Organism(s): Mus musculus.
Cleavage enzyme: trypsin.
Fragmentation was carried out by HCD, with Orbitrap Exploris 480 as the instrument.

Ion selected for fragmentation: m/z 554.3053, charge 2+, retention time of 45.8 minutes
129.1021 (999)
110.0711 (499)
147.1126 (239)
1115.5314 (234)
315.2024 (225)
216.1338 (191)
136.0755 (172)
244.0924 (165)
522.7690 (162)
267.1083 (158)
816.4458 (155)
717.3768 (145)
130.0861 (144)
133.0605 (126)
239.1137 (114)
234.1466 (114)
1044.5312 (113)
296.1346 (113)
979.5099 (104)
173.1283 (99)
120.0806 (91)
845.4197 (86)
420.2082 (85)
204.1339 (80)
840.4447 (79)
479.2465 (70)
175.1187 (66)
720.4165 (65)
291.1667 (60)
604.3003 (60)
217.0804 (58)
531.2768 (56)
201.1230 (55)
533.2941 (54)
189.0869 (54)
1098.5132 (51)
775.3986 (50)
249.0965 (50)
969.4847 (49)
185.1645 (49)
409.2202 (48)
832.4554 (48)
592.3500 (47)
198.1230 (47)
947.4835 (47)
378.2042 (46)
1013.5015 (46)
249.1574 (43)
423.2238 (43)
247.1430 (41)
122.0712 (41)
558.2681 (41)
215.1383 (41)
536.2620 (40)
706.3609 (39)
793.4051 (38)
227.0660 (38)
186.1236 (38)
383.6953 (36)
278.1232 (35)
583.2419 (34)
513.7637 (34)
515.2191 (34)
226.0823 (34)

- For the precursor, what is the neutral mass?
  1106.596 Da, where the mass equals 2 times (m/z − 1.00728).

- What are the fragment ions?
  m/z 147.1126: y1 +K
m/z 315.2024: y3 +PA
m/z 531.2768: y5 +SE
m/z 717.3768: y7 +SV
m/z 816.4458: y8 +V
m/z 979.5099: y9 +Y
m/z 793.4051: b7
m/z 129.1021: y1-H2O
m/z 130.0861: y1-NH3
m/z 201.1230: y2-NH3
m/z 775.3986: b7-H2O
m/z 136.0755: Y immonium

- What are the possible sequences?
  KYVSVSEPAK (almost certain)

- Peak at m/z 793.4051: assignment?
  Peak m/z 793.4051 -> b7: the first 7 residues (KYVSVSE), charge 1+.

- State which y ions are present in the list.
  y1, y3, y5, y7, y8 and y9.

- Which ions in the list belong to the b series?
  b7.